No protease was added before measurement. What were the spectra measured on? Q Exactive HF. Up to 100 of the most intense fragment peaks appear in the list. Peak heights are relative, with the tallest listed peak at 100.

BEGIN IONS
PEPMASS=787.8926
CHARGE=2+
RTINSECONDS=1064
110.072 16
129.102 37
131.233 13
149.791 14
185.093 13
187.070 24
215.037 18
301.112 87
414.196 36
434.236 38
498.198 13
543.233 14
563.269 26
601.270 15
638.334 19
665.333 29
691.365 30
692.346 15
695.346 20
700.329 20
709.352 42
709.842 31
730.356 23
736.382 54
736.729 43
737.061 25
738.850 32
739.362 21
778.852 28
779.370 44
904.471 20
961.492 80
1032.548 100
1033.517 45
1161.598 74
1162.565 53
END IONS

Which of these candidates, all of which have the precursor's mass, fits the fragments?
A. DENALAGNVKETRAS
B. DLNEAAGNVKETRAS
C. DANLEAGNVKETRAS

C, sequence DANLEAGNVKETRAS. Ion types: b and y; matched: 7 for A, 7 for B and 11 for C.

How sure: 99%
Ions assigned:
- 187.070: b2
- 301.112: b3
- 414.196: b4
- 434.236: y4
- 543.233: b5
- 563.269: y5
- 691.365: y6
- 779.370: p-NH3^2
- 904.471: y8
- 961.492: y9
- 1032.548: y10
- 1161.598: y11